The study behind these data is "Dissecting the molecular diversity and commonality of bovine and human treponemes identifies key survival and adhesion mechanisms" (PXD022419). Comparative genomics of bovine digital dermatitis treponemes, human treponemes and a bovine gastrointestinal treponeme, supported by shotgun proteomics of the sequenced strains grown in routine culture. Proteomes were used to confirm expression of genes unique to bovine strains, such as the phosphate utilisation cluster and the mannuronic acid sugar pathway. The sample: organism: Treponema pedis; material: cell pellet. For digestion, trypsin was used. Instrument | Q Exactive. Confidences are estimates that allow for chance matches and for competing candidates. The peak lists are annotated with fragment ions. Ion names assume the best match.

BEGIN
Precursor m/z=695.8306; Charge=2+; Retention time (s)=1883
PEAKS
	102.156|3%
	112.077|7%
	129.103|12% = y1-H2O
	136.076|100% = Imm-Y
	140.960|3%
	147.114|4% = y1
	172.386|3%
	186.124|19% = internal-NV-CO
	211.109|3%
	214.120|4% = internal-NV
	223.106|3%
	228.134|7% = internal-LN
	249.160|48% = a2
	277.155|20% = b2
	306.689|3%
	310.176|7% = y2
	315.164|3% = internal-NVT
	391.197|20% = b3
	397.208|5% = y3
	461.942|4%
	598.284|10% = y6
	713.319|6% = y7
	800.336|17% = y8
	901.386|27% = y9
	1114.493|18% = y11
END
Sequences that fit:
1) YLNVTSDGGSSYK | firm, 99%
Calculated monoisotopic mass: 1389.6412 Da
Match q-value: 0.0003
Precursor neutral mass: 1389.647 Da
Order not shown by the fragments: Y1-L2, G8-S10